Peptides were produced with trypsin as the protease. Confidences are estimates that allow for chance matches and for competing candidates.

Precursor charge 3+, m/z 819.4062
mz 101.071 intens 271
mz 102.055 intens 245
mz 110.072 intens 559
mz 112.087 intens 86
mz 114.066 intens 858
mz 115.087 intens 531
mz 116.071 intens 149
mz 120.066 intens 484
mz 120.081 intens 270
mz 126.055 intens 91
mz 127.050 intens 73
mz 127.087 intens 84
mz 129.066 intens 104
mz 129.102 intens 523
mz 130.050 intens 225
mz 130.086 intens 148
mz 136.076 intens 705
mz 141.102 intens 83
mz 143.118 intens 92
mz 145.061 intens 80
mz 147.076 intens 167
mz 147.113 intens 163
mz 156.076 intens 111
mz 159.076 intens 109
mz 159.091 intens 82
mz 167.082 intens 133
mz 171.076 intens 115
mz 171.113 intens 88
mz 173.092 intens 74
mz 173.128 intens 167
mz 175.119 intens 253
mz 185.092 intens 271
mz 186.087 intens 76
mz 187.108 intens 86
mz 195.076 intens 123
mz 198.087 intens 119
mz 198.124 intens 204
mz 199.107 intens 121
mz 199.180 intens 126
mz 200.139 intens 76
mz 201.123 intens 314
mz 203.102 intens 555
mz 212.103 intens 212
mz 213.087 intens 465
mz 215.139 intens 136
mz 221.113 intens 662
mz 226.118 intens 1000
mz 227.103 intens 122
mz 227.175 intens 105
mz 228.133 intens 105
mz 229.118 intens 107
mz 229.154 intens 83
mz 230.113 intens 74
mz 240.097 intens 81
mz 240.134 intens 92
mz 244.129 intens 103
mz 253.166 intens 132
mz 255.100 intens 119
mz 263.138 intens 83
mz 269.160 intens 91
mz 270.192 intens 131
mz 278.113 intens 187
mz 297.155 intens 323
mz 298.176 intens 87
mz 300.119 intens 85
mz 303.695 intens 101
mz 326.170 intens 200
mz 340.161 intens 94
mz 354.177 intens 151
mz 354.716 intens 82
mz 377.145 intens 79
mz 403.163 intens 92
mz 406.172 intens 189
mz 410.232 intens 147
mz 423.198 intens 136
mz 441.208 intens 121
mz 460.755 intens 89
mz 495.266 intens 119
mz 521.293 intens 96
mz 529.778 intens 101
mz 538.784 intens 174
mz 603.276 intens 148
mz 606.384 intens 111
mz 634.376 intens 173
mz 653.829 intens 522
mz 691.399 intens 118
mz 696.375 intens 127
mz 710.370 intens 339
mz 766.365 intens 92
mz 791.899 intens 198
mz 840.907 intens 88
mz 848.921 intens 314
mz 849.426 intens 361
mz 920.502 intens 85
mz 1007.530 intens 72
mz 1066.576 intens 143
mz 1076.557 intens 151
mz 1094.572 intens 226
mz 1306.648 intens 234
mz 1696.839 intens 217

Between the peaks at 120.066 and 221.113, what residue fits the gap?
The difference is 101.047, which corresponds to threonine (T), residue mass 101.048.

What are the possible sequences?
LRHNIGQTSSPDIYNPQAGSVTT
Reliability: almost certain
Other candidates: none found

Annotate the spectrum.
120.066 y1, 221.113 y2, 270.192 b2, 521.293 b4, 634.376 b5, 691.399 b6, 410.232 b7^2, 920.502 b8, 460.755 b8^2, 1007.530 b9, 1094.572 b10, 1306.648 b12, 653.829 b12^2, 710.370 b13^2, 791.899 b14^2, 1696.839 b15, 848.921 b15^2, 102.055 y1-H2O, 203.102 y2-H2O, 253.166 b2-NH3, 127.087 b2-NH3^2, 495.266 b9-H2O^2, 1076.557 b10-H2O, 538.784 b10-H2O^2, 606.384 a5, 1066.576 a10, 226.118 GSV-H2O internal, 244.129 GSV internal, 297.155 PQA internal, 300.119 SPD internal, 326.170 PDI internal, 340.161 NPQ internal, 354.177 PQAG internal, 441.208 PQAGS internal, 603.276 PDIYN internal, 101.071 Q immonium, 110.072 H immonium, 112.087 R-NH3 immonium, 136.076 Y immonium, 849.426 b15^2 13C

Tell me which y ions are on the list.
y1 and y2.

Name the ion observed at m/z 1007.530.
The annotation at m/z 1007.530 is b9, which stands for the first 9 residues (LRHNIGQTS), charge 1+.